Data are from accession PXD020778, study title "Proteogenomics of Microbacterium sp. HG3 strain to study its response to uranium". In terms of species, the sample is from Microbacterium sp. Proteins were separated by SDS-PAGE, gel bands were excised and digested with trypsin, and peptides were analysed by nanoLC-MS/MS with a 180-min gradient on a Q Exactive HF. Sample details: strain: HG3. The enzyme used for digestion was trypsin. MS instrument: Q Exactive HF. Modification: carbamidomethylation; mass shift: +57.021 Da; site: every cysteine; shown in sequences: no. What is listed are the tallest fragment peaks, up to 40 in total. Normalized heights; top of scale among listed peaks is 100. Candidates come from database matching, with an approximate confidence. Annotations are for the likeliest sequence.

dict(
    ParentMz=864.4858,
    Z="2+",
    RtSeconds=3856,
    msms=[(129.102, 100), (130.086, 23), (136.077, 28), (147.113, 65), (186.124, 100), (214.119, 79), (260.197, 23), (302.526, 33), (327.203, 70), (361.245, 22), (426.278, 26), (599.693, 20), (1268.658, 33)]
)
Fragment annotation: 147.113: y1 +K; 260.197: y2 +L; 361.245: y3 +T; 214.119: b2 +NV; 327.203: b3 +L; 1268.658: b11; 129.102: y1-H2O; 130.086: y1-NH3; 186.124: a2
Top candidate: NVLVVIERDDDVTLK
Assignment confidence: probable
Modified residues: none
Formula: C75H130N20O26
Theoretical neutral mass: 1726.9465 Da
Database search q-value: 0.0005
Protein match: Large ribosomal subunit protein uL4 (rplD, A0AAD3X351)
Protein positions: 156-170
Precursor neutral mass: 1726.957 Da
Order not shown by the fragments: N1-V2, V4-D11